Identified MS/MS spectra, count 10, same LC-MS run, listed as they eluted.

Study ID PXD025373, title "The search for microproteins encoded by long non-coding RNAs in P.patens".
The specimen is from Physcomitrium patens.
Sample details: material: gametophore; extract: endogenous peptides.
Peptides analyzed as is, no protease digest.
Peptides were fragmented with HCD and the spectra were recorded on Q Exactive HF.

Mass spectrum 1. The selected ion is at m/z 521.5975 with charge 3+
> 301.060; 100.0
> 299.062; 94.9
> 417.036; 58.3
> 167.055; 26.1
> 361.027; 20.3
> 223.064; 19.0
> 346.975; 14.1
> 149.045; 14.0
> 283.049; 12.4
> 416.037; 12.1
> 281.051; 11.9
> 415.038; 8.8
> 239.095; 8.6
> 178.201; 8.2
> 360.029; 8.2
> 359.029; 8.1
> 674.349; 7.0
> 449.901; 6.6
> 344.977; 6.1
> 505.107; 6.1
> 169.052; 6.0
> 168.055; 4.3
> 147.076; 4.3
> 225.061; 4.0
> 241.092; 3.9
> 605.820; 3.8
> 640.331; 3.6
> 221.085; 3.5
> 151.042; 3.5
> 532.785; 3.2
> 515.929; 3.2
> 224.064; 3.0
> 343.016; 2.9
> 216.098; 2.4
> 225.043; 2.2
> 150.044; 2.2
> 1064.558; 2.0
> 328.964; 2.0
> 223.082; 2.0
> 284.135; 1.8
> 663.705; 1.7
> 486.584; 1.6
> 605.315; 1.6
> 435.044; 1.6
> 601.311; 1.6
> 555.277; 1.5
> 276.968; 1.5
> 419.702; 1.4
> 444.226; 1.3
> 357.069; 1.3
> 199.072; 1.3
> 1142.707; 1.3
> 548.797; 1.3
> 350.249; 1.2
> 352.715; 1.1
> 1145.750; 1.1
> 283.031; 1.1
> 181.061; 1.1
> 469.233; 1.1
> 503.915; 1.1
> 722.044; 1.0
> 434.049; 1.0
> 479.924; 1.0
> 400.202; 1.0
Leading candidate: SQHNNTRVATVAHQ
Est. probability: 90%
PTMs: none | Elemental formula: C63H103N25O22 | Matched intensity: 7% | Backbone bonds with an ion: 8 of 13 | Neutral mass: 1561.771 Da
What each peak is: 147.076: y1 | 199.072: b2-NH3 | 216.098: b2 | 284.135: y2 | 419.702: b7++ | 449.901: y12+++ | 469.233: b8++ | 548.797: y10++ | 555.277: b10++ | 605.820: y11++ | 640.331: b12++ | 674.349: y12++

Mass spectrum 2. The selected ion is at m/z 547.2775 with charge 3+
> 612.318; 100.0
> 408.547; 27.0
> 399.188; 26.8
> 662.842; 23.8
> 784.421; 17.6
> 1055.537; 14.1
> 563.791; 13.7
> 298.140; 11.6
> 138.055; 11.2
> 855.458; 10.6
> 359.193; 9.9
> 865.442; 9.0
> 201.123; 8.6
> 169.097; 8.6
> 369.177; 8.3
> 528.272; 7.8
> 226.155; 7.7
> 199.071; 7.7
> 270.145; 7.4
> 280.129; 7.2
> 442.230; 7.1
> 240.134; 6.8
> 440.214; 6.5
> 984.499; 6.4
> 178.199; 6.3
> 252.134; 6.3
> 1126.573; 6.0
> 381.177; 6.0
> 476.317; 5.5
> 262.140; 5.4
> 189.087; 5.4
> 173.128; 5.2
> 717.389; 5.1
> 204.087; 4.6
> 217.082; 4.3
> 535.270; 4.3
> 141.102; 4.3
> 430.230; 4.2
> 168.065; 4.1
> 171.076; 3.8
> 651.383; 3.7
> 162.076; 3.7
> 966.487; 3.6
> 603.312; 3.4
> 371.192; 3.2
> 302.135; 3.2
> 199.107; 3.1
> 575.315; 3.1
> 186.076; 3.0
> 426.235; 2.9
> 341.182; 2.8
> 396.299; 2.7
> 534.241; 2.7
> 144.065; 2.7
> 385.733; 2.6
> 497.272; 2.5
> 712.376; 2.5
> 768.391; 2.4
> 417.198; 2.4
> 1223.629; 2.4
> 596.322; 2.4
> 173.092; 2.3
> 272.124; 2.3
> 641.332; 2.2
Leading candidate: ESVTPAAEAPKEAPKD
Est. probability: 99%
PTMs: none | Elemental formula: C70H114N18O27 | Matched intensity: 74% | Backbone bonds with an ion: 11 of 15 | Neutral mass: 1638.811 Da
What each peak is: 141.102: internal PA-CO | 169.097: internal PA | 173.128: internal VT-CO | 189.087: a2 | 199.071: b2-H2O | 199.107: internal TP | 201.123: internal VT | 217.082: b2 | 226.155: internal PK | 240.134: internal PAA | 252.134: internal TPA-H2O | 262.140: y2 | 270.145: internal TPA | 272.124: internal AAE | 298.140: b3-H2O | 341.182: y3-H2O | 359.193: y3 | 369.177: internal PAAE | 399.188: b4-H2O | 417.198: b4 | 426.235: internal EAPK | 430.230: y4 | 440.214: internal PAAEA | 442.230: y13+++ | 528.272: y10++ | 563.791: y11++ | 603.312: y12-H2O++ | 612.318: y12++ | 651.383: internal PKEAPK | 662.842: y13++ | 712.376: y14++ | 784.421: y7 | 855.458: y8 | 966.487: y9-H2O | 984.499: y9 | 1055.537: y10 | 1126.573: y11 | 1223.629: y12

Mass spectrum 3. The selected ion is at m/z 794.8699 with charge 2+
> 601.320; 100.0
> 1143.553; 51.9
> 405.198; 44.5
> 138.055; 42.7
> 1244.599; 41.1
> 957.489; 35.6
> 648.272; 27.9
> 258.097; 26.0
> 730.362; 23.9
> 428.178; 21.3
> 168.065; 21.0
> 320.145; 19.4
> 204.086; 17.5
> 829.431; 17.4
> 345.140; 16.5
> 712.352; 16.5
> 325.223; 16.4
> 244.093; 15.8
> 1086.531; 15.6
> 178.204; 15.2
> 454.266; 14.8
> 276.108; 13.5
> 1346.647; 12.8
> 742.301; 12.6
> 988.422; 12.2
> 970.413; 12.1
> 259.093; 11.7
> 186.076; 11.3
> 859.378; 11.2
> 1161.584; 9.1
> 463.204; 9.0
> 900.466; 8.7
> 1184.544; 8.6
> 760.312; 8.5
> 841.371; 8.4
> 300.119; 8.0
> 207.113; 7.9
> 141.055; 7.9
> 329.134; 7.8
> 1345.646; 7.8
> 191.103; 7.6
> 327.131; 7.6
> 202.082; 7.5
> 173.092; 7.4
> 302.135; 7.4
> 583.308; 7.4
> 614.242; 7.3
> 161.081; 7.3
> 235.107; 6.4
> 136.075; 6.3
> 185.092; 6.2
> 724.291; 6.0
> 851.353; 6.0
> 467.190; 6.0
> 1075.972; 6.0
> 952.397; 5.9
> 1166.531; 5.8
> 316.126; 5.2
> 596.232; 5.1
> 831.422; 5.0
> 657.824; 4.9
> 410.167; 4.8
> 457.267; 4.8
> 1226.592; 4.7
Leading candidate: GDATTGEGAVEPVKEE
Est. probability: 99%
PTMs: none | Elemental formula: C65H105N17O29 | Matched intensity: 62% | Backbone bonds with an ion: 10 of 15 | Neutral mass: 1587.725 Da
What each peak is: 173.092: internal AT | 244.093: b3 | 259.093: y2-H2O | 325.223: internal PVK | 327.131: b4-H2O | 345.140: b4 | 405.198: y3 | 428.178: b5-H2O | 454.266: internal EPVK | 583.308: y5-H2O | 601.320: y5 | 614.242: b7-H2O | 712.352: y6-H2O | 730.362: y6 | 742.301: b9-H2O | 760.312: b9 | 829.431: y7 | 841.371: b10-H2O | 859.378: b10 | 900.466: y8 | 957.489: y9 | 970.413: b11-H2O | 988.422: b11 | 1086.531: y10 | 1143.553: y11 | 1166.531: b13-H2O | 1184.544: b13 | 1226.592: y12-H2O | 1244.599: y12 | 1345.646: y13 | 1346.647: y13 isotope

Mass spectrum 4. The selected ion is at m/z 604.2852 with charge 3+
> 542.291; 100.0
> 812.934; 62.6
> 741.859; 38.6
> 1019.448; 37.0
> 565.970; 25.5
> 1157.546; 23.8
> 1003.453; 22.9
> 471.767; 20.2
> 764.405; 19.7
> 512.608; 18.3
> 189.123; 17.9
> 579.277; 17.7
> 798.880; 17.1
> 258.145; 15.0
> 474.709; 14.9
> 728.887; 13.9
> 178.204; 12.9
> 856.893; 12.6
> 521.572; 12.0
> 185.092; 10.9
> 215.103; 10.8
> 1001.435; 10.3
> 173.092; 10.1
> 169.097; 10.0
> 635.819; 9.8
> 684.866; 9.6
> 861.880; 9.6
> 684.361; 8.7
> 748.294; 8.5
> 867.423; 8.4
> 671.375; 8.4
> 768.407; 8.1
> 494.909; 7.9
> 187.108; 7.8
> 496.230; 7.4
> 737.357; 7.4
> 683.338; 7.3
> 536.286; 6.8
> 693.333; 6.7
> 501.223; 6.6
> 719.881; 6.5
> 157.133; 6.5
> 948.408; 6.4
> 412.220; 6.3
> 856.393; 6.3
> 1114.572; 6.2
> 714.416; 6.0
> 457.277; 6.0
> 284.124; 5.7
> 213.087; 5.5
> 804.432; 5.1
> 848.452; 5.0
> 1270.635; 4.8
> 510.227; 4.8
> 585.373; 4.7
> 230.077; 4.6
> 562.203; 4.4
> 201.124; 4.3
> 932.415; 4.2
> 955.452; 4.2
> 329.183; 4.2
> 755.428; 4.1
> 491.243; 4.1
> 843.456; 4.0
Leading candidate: VDNPDIPVDRKPSDDE
Est. probability: 90%
PTMs: none | Elemental formula: C75H119N21O31 | Matched intensity: 21% | Backbone bonds with an ion: 7 of 15 | Neutral mass: 1809.834 Da
What each peak is: 187.108: a2 | 215.103: b2 | 494.909: y13+++ | 562.203: y5 | 579.277: y10++ | 635.819: y11++ | 693.333: y12++ | 741.859: y13++ | 798.880: y14++ | 856.393: y15++ | 856.893: y15++ isotope | 1157.546: y10 | 1270.635: y11

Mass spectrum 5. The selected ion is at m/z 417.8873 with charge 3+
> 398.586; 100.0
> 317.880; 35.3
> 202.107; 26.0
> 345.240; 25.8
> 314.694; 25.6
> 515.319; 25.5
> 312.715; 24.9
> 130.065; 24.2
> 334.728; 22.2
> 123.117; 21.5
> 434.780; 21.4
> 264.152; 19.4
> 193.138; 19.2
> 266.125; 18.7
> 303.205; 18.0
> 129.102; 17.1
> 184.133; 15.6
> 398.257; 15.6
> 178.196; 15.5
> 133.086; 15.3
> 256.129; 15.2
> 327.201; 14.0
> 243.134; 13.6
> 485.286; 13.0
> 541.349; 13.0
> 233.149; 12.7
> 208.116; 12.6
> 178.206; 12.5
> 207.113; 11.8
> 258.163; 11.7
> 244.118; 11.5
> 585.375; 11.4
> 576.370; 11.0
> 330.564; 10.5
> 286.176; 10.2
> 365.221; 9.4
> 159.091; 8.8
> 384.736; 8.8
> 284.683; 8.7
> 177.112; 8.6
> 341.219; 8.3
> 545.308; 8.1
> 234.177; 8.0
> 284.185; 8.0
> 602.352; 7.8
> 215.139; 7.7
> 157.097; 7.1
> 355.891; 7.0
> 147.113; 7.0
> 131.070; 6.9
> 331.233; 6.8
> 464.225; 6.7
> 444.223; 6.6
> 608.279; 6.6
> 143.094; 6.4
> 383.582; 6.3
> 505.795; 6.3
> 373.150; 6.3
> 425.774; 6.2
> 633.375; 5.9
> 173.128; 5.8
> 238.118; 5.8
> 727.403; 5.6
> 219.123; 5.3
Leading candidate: GAHPTWSPSAIK
Est. probability: 90%
PTMs: none | Elemental formula: C57H86N16O16 | Matched intensity: 12% | Backbone bonds with an ion: 6 of 11 | Neutral mass: 1250.640 Da
What each peak is: 129.102: y1-H2O | 147.113: y1 | 159.091: imm W | 258.163: y5++ | 266.125: b3 | 331.233: y3 | 464.225: b5 | 515.319: y5 | 602.352: y6

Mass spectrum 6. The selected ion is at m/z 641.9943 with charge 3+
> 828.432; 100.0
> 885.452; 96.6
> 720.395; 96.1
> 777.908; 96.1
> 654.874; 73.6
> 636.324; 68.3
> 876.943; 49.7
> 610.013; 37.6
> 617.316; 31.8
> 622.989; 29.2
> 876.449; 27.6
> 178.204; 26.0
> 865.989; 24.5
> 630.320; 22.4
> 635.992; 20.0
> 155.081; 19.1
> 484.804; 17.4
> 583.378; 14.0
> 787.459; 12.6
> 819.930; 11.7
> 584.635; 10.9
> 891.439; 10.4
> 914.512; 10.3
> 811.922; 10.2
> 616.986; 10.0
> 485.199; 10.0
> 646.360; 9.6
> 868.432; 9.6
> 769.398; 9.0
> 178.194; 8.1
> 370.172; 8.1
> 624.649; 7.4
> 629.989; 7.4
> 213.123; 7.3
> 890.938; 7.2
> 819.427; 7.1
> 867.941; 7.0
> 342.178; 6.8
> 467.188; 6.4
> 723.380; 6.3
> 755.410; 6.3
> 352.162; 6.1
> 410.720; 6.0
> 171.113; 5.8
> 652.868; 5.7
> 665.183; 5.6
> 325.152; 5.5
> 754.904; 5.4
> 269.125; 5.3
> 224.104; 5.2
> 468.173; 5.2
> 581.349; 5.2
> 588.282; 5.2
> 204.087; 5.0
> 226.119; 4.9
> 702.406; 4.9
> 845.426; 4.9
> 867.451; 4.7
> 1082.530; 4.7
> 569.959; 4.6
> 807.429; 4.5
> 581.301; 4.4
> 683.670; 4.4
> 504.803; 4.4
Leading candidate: GPNTDMPQDVLRRAPKE
Est. probability: 90%
PTMs: none | Elemental formula: C80H134N26O27S | Matched intensity: 67% | Backbone bonds with an ion: 7 of 16 | Neutral mass: 1922.961 Da
What each peak is: 155.081: b2 | 226.119: internal PQ | 269.125: b3 | 342.178: a4 | 352.162: b4-H2O | 370.172: b4 | 467.188: b5-H2O | 468.173: b5-NH3 | 484.804: y8++ | 485.199: b5 | 622.989: y16+++ | 635.992: precursor-H2O+++ | 636.324: precursor-NH3+++ | 646.360: y11-NH3++ | 654.874: y11++ | 720.395: y12++ | 769.398: y13-NH3++ | 777.908: y13++ | 819.427: y14-H2O++ | 819.930: y14-H2O++ isotope | 828.432: y14++ | 876.449: y15-H2O++ | 876.943: y15-NH3++ | 885.452: y15++

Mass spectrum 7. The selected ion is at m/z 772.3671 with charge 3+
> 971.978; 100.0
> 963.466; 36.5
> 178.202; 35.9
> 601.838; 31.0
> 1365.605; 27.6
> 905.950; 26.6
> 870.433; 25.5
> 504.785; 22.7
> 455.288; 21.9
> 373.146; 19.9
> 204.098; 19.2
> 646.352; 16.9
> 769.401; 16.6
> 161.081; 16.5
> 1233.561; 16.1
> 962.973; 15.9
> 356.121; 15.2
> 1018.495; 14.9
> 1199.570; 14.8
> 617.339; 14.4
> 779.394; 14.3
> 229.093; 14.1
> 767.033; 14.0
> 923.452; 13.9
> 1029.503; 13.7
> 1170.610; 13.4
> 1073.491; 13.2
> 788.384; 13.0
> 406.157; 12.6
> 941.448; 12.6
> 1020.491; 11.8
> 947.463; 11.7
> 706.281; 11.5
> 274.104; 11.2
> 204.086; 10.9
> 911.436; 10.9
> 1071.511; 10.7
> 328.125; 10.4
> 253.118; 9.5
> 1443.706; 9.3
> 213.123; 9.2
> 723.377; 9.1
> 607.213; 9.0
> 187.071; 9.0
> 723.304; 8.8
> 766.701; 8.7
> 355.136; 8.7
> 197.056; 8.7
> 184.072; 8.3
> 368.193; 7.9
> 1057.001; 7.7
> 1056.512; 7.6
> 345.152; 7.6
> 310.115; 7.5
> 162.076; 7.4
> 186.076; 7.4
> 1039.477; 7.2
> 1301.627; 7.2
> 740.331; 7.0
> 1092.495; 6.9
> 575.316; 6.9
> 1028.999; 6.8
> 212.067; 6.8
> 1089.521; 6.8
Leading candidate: GSNNPGNVAANVKSKADDAVSDAN
Est. probability: 90%
PTMs: none | Elemental formula: C92H151N31O39 | Matched intensity: 45% | Backbone bonds with an ion: 8 of 23 | Neutral mass: 2314.079 Da
What each peak is: 187.071: y2-NH3 | 204.098: y2 | 229.093: internal NN | 274.104: internal SDA | 345.152: a4 | 355.136: b4-H2O | 356.121: b4-NH3 | 368.193: internal PGNV | 373.146: b4 | 406.157: y4 | 723.304: b8-NH3 | 740.331: b8 | 766.701: precursor-NH3+++ | 767.033: precursor-NH3+++ isotope | 788.384: y16++ | 905.950: b19++ | 923.452: y19++ | 962.973: y20-H2O++ | 963.466: y20-NH3++ | 971.978: y20++ | 1020.491: y21-NH3++ | 1028.999: y21++ | 1029.503: y21++ isotope | 1056.512: b22++ | 1092.495: y11 | 1301.627: y13-H2O

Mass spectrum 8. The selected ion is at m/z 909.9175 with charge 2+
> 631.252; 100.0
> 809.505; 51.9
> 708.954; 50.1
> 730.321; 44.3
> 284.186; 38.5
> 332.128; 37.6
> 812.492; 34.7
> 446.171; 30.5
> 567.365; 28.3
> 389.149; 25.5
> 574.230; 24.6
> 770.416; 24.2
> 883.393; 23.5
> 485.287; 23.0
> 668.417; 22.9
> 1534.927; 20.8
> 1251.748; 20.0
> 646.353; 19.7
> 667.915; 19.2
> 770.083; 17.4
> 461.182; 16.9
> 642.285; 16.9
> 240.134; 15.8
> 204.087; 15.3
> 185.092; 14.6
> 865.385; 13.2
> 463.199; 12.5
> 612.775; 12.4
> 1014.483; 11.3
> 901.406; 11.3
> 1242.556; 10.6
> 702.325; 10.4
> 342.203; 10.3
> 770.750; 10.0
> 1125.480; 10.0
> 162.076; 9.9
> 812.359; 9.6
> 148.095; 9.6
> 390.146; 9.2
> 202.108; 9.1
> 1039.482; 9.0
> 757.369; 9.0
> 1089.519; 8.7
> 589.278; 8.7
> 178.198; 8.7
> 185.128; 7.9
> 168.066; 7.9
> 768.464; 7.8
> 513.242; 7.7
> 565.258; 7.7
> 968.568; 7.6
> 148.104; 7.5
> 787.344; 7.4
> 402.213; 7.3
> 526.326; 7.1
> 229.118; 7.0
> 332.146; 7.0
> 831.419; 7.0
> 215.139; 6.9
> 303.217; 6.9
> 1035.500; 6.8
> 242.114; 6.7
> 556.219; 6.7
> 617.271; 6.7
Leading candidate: (ac)-AAM(ox)GGQGVGGGGGQVESTALG
Est. probability: 90%
PTMs: acetylation on the N-terminus and oxidation on M3 | Elemental formula: C72H119N23O30S | Matched intensity: 34% | Backbone bonds with an ion: 9 of 20 | Neutral mass: 1817.820 Da
What each peak is: 185.092: b2 | 332.128: b3 | 389.149: b4 | 390.146: internal M(ox)GGQ | 446.171: b5 | 556.219: b6-H2O | 574.230: b6 | 631.252: b7 | 702.325: a8 | 730.321: b8 | 787.344: b9 | 901.406: precursor-NH3++ | 1014.483: y12-H2O | 1089.519: y13 | 1125.480: b14-H2O | 1242.556: b15

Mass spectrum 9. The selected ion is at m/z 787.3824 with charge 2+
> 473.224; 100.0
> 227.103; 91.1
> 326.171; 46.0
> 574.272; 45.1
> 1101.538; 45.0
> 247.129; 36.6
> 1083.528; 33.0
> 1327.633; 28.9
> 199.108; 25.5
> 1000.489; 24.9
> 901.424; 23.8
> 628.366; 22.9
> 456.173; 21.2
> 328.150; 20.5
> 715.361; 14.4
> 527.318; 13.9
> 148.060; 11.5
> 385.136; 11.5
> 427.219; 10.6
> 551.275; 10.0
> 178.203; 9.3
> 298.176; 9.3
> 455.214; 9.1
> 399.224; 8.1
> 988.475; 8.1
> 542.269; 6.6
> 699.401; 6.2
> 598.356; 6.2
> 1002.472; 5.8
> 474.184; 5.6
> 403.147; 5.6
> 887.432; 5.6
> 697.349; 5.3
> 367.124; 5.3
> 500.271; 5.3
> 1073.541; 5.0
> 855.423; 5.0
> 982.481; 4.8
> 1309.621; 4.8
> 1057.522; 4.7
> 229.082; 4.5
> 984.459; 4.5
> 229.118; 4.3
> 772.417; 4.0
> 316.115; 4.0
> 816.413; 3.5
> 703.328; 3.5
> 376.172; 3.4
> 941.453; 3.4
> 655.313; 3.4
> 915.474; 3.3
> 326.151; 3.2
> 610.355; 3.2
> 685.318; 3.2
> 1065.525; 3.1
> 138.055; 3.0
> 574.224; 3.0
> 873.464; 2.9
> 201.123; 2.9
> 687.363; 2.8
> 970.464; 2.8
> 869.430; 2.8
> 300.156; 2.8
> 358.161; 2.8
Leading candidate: (ac)-ADSSAKIADVTPEVE
Est. probability: 99%
PTMs: acetylation on the N-terminus | Elemental formula: C66H108N16O28 | Matched intensity: 82% | Backbone bonds with an ion: 11 of 14 | Neutral mass: 1572.750 Da
What each peak is: 148.060: y1 | 199.108: internal TP | 201.123: internal VT | 227.103: internal PE | 229.082: b2 | 229.118: y2-H2O | 247.129: y2 | 298.176: internal VTP | 300.156: internal IAD | 316.115: b3 | 326.171: internal PEV | 328.150: internal TPE | 358.161: y3-H2O | 376.172: y3 | 385.136: b4-H2O | 399.224: internal IADV | 403.147: b4 | 427.219: internal VTPE | 455.214: y4-H2O | 456.173: b5-H2O | 473.224: y4 | 474.184: b5 | 542.269: b11-H2O++ | 551.275: b11++ | 574.272: y5 | 655.313: b13-H2O++ | 687.363: a7 | 697.349: b7-H2O | 715.361: b7 | 901.424: b9 | 982.481: b10-H2O | 1000.489: b10 | 1073.541: a11 | 1083.528: b11-H2O | 1101.538: b11 | 1309.621: b13-H2O | 1327.633: b13

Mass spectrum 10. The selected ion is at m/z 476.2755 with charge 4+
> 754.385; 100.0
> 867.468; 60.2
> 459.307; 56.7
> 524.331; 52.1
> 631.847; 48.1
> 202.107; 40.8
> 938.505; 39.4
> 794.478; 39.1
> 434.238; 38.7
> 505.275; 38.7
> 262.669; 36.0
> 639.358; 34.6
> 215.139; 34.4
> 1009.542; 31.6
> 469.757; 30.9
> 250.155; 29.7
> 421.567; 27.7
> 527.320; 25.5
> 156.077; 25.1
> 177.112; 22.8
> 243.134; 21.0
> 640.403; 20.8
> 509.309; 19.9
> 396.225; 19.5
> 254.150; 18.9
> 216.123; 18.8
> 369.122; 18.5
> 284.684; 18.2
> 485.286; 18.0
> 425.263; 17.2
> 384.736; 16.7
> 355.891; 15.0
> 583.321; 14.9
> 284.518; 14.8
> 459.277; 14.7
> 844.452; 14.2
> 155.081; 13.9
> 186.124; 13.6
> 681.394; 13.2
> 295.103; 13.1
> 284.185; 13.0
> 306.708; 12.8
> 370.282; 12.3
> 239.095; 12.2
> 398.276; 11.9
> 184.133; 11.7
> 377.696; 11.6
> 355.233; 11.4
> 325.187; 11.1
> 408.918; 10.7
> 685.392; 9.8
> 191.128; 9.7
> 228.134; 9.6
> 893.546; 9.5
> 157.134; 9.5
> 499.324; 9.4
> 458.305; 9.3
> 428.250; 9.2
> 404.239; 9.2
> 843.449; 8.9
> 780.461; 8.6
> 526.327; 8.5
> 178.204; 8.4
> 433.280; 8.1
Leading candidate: LEGKVLPGVAALDDVRIH
Est. probability: 99%
PTMs: none | Elemental formula: C85H144N24O25 | Matched intensity: 65% | Backbone bonds with an ion: 14 of 17 | Neutral mass: 1901.073 Da
What each peak is: 155.081: internal PG | 156.077: y1 | 186.124: internal GK | 215.139: a2 | 228.134: internal GVA | 243.134: b2 | 254.150: internal PGV | 262.669: y4++ | 325.187: internal PGVA | 355.233: internal VAAL | 377.696: y6++ | 396.225: internal PGVAA | 398.276: internal GKVL | 421.567: y12+++ | 425.263: y3 | 428.250: b4 | 434.238: y7++ | 469.757: y8++ | 499.324: a5 | 505.275: y9++ | 509.309: b5-H2O | 524.331: y4 | 527.320: b5 | 583.321: y11++ | 631.847: y12++ | 639.358: y5 | 640.403: b6 | 754.385: y6 | 794.478: b8 | 867.468: y7 | 893.546: b9 | 938.505: y8 | 1009.542: y9